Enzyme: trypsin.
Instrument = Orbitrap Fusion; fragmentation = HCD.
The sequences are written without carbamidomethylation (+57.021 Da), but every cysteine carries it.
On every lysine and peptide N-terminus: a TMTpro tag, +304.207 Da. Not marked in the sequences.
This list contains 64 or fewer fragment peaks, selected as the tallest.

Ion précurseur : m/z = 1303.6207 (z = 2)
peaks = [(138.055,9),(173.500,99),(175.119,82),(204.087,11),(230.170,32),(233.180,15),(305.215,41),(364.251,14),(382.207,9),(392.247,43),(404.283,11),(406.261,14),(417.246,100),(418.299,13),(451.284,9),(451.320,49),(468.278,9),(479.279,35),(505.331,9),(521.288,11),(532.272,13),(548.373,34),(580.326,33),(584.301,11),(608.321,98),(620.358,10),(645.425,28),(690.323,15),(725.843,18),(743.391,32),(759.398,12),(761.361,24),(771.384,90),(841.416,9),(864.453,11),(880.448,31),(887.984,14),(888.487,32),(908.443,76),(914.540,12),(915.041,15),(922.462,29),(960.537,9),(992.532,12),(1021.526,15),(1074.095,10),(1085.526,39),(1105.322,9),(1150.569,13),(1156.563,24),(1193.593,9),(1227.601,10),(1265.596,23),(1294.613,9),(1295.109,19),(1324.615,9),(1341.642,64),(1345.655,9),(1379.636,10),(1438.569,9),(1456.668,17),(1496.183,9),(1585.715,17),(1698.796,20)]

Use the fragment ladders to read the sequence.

The 2+ precursor at m/z 1303.6207 corresponds to a neutral mass of 2605.227 Da.

y series | from C-terminus | start H2O + H+ (19.018):
y1 175.119: +156.101 = R
y3 417.246: +242.127 = a gap (could be E + L/I, in either order)
y4 532.272: +115.026 = D
y6 759.398: +227.126 = a gap (could be A + R, or L/I + N, or Q + V, in either order)
y7 922.462: +163.064 = Y
y8 1085.526: +163.064 = Y
y9 1156.563: +71.037 = A
y10 1227.601: +71.038 = A
y11 1341.642: +114.041 = N
y12 1456.668: +115.026 = D
y13 1585.715: +129.047 = E
y14 1698.796: +113.081 = L/I
Going from the last y ion to the whole peptide (MH+): 907.44 = an unresolved gap

b fragments, read from the N-terminus, starting with one proton (1.007):
b1 392.247: +391.240 = S with the terminal +304.21
b2 479.279: +87.032 = S
b3 608.321: +129.042 = E
b4 771.384: +163.063 = Y
b5 908.443: +137.059 = H
b6 1021.526: +113.083 = L/I
b7 1150.569: +129.043 = E
b8 1265.596: +115.027 = D
b9 1379.636: +114.040 = N

From these steps alone: SSEYHLEDNAAYY{227.126}D{242.127}R. I and L are not distinguished.

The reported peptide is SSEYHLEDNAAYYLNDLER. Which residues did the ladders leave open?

LN accounts for the 227.126 gap (calc. 227.127).
LE accounts for the 242.127 gap (calc. 242.127).
Whole peptide: calculated 2605.226 Da, measured 2605.227.

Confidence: 99%
Interpreted peaks:
y3: 417.246
b3: 608.321
b4: 771.384
y1: 175.119
b5: 908.443
y11: 1341.642
b1: 392.247
whole tag: 305.215
y8: 1085.526
b2: 479.279
a3: 580.326
a4: 743.391
a5: 880.448
y7: 922.462
b11^2: 761.361
y9: 1156.563
b8: 1265.596
y14: 1698.796
prec-NH3^2: 1295.109
b10^2: 725.843
y13: 1585.715
y12: 1456.668
b6: 1021.526
b9^2: 690.323
a1: 364.251
b7: 1150.569
y4: 532.272
y6: 759.398
b9: 1379.636
y10: 1227.601
prec-H2O^2: 1294.613
a2: 451.284
y11-NH3: 1324.615